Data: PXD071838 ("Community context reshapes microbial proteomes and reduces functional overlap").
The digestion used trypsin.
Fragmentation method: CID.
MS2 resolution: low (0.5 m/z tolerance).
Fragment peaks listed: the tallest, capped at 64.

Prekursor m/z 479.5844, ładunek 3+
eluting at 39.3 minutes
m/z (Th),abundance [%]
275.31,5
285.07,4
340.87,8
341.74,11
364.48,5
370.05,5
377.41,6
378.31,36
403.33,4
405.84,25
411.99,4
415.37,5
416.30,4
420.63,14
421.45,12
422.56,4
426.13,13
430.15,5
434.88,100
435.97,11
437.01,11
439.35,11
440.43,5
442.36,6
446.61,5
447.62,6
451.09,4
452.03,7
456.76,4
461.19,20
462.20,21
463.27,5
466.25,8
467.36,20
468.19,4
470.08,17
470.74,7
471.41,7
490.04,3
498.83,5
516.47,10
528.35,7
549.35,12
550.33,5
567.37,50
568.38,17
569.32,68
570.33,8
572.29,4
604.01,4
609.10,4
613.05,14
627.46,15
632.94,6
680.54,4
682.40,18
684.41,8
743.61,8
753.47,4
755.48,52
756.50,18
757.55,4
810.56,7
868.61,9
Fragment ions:
569.32 y5
682.40 y6
341.74 y6²⁺
753.47 y7
377.41 y7²⁺
810.56 y8
405.84 y8²⁺
528.35 b4
627.46 b5
684.41 b6
755.48 b7
378.31 b7²⁺
868.61 b8
434.88 b8²⁺
516.47 b9²⁺
570.33 y5 M+1
756.50 b7 M+1
Top hit: RLEEVGALYDSGK, 99%
Molecular formula: C62H101N17O22; Theoretical neutral mass: 1435.7307 Da; Mass error: +0.5 ppm; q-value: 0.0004; Protein match: YidC/Oxa1 family membrane protein insertase (SAMN02745229_03285, A0A1M6C5X2); Location: 415-427; Measured neutral mass: 1435.731 Da; Residues the ladder does not order: R1-E4, D10-K13